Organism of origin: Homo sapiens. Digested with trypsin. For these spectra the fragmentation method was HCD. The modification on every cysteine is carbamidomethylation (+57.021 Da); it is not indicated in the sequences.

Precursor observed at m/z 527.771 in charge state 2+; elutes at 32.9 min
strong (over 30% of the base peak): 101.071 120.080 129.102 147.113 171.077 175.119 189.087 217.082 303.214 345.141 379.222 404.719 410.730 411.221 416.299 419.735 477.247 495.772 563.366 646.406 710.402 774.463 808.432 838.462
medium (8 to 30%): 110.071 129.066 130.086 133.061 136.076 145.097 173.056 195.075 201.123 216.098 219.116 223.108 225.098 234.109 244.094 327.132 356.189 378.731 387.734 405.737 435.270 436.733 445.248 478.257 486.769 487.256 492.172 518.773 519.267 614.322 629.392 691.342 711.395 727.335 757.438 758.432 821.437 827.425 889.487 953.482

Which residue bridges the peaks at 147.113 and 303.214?
The gap is 156.101, which matches arginine (R), residue mass 156.101.

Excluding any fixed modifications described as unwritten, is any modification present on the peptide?
Modified: yes (oxidation on M4).

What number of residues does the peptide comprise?
Its length is 8 residues.

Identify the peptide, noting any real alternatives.
TDQM[Oxidation]FLRK
ID confidence: very strong, 99%

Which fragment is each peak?
101.071 Imm-Q; 120.080 Imm-F; 129.102 y1-H2O; 130.086 y1-NH3; 147.113 y1; 189.087 a2; 217.082 b2; 303.214 y2; 327.132 b3-H2O; 345.141 b3; 387.734 y6-CH4SO^2; 411.221 y6-NH3^2; 416.299 y3; 419.735 y6^2; 445.248 y7-CH4SO^2; 477.247 y7^2; 492.172 b4; 495.772 prec-CH4SO^2; 518.773 prec-H2O^2; 563.366 y4; 646.406 y5-CH4SO; 710.402 y5; 774.463 y6-CH4SO; 821.437 y6-NH3; 838.462 y6; 889.487 y7-CH4SO; 953.482 y7

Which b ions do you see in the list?
b2, b3 and b4.

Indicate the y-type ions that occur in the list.
y1, y2, y3, y4, y5, y6 and y7.